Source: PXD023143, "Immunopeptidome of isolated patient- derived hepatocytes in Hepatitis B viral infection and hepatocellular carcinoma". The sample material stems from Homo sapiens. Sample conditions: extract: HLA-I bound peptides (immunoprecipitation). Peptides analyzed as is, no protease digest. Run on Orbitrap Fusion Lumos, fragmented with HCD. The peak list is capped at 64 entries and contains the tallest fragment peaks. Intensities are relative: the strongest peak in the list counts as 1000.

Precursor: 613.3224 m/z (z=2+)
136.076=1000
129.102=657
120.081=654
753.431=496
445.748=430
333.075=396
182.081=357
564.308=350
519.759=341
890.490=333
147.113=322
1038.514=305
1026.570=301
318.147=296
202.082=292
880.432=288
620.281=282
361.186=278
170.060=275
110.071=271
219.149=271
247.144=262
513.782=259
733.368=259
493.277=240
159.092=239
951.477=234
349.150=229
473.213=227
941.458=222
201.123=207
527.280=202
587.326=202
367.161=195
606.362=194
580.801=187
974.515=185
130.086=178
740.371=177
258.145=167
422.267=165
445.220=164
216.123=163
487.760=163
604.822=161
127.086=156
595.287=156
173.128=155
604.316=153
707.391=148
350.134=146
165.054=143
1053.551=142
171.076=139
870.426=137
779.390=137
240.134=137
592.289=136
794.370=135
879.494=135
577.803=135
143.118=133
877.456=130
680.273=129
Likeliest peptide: ATYHFIFAQK (prob. 99%)
Molecular formula: C60H84N14O14
Calculated mass: 1224.6291 Da
Explained intensity: 48%
Source protein: Bridge-like lipid transfer protein family member 1 (BLTP1, Q2LD37)
Order not fixed by the main ion series: none
Assignments: 110.071 -> H immonium, 120.081 -> F immonium, 129.102 -> y1-H2O, 130.086 -> y1-NH3, 136.076 -> Y immonium, 147.113 -> y1, 258.145 -> y2-NH3, 318.147 -> b3-H2O, 445.220 -> a4, 445.748 -> y7^2, 473.213 -> b4, 493.277 -> y4, 527.280 -> y8^2, 577.803 -> y9^2, 592.289 -> a5, 604.316 -> parent-H2O^2, 604.822 -> parent-H2O^2 M+1, 606.362 -> y5, 620.281 -> b5, 733.368 -> b6, 753.431 -> y6, 880.432 -> b7, 890.490 -> y7, 951.477 -> b8, 1053.551 -> y8